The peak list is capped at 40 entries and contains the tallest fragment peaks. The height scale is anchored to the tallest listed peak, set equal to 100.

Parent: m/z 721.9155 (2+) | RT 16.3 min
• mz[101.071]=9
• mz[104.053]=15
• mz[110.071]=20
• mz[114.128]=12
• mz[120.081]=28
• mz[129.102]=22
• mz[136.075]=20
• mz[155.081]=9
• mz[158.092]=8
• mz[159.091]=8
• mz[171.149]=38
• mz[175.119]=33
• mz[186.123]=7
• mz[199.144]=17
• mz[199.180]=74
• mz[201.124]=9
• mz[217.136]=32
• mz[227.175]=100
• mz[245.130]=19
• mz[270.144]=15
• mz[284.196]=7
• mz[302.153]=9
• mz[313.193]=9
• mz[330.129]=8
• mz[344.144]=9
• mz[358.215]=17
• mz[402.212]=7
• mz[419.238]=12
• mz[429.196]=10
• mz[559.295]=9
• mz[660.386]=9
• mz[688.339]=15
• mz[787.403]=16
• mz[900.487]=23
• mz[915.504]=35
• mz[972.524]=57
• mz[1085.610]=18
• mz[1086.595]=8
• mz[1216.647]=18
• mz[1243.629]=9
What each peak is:
175.119,y1
419.238,y3
660.386,y6
915.504,y9
972.524,y10
1085.610,y11
1216.647,y12
227.175,b2
358.215,b3
158.092,y1-NH3
402.212,y3-NH3
199.180,a2
155.081,internal GP
217.136,internal IM-CO
245.130,internal IM
302.153,internal MIG
104.053,Imm-M
120.081,Imm-F
Best match: IIMIGPGTGLAPFR
Estimated confidence: high, 99%
Formula: C67H111N17O16S | Share of listed intensity explained: 62% | Bond coverage: 7 of 13 | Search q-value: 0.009 | Observed mass: 1441.816 Da | Peptide ends: one end was not made by the enzyme | Stretches of unproven order: P6-T8, G9-A11, P12-F13

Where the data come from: The proteins were cleaved with trypsin. The mass spectrometer was Q Exactive.